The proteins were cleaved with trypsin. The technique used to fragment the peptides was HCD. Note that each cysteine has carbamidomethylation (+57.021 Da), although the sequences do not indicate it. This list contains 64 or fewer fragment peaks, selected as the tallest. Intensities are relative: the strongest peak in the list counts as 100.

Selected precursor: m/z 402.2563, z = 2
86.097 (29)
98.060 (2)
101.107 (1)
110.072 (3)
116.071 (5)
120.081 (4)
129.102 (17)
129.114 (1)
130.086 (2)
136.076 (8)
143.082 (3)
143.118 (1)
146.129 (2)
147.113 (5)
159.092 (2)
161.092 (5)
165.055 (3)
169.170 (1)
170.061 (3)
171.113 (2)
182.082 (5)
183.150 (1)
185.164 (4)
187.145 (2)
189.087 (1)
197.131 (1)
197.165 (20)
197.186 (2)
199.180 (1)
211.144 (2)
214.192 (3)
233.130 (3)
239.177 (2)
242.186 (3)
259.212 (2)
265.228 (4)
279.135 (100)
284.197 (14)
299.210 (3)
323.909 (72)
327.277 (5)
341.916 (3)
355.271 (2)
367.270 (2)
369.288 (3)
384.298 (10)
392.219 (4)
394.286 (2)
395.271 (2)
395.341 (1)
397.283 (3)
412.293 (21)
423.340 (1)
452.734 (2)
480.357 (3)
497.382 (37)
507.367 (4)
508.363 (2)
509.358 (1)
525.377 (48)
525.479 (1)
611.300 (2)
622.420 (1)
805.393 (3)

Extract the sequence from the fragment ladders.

At charge 2+, a precursor m/z of 402.2563 gives a neutral mass of 802.498 Da.

The y series goes from the C-terminus, and its starting value is water plus a proton (19.018):
y1 182.082: +163.064 = Y
y2 279.135: +97.053 = P
y3 392.219: +113.084 = L/I
Last y -> MH+ (whole peptide): 411.29 = residues not identified by this step

Beginning at a proton (1.007), read the b ions from the N-terminus:
b2 242.186: +241.179 = possibly K + L/I
b3 299.210: +57.024 = G
b4 412.293: +113.083 = L/I
b5 525.377: +113.084 = L/I
Between the last b ion and the whole peptide (MH+ - H2O): 260.12 = possibly L/I + M(+15.99), or P + Y

That gives [241.179]GLLPY; these steps do not settle the rest. L stands for leucine or isoleucine, which have the same mass.

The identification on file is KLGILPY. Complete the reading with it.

241.179 = KL (calculated 241.179)
The peptide's calculated mass is 802.495 Da.

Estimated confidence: 95%
Assigned peaks: 182.082 (y_1), 279.135 (y_2), 392.219 (y_3), 242.186 (b_2), 299.210 (b_3), 412.293 (b_4), 525.377 (b_5), 394.286 (b_4-H2O), 395.271 (b_4-NH3), 507.367 (b_5-H2O), 101.107 (a_1), 214.192 (a_2), 384.298 (a_4), 497.382 (a_5), 143.118 (int(LG-CO)), 171.113 (int(LG)), 183.150 (int(LP-CO)), 211.144 (int(LP)), 284.197 (int(LGI)), 397.283 (int(LGIL)), 86.097 (Imm-L/I), 136.076 (Imm-Y)